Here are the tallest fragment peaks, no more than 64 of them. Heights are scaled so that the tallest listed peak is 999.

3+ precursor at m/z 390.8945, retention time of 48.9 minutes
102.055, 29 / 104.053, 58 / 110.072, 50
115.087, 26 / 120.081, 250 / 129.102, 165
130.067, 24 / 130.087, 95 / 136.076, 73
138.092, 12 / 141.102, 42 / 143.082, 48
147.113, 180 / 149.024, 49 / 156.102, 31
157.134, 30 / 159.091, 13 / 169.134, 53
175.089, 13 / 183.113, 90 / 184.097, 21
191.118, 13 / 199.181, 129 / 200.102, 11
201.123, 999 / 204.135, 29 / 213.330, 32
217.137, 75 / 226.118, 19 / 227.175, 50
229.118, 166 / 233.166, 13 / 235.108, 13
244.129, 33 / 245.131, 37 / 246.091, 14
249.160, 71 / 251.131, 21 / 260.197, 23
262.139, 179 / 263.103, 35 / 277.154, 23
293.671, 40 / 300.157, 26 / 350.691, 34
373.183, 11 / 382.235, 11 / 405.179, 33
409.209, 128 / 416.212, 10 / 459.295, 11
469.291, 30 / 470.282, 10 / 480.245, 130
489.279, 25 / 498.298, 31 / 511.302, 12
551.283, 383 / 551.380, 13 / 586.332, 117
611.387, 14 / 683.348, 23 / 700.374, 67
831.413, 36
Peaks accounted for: 102.055 -> imm. E, 104.053 -> imm. M, 129.102 -> y1-H2O, 130.087 -> y1-NH3, 147.113 -> y1, 199.181 -> a2, 227.175 -> b2, 293.671 -> y5^2, 350.691 -> y6^2, 416.212 -> y7^2, 489.279 -> y4, 586.332 -> y5, 683.348 -> y6-NH3, 700.374 -> y6, 831.413 -> y7
Candidates, best first: {"LILMNPEGRK": "confident"}
Elemental formula: C51H91N15O14S; Error: +2.2 ppm; Explained intensity: 23%; Bond coverage: 6 of 9; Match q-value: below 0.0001; Protein match: Receptor-type tyrosine-protein phosphatase mu (Ptprm, P28828); Protein's organism: Mus musculus; Neutral mass: 1169.662 Da; Stretches of unproven order: E7-R9

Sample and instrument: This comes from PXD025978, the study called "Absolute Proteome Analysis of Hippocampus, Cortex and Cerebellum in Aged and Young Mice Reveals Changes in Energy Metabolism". The sample derives from Mus musculus. Sample details: strain: C57BL/10J; extract: SDS lysate, MED FASP LysC and trypsin digest. The digesting enzyme was trypsin. The instrument was Q Exactive HF, and the fragmentation method was HCD.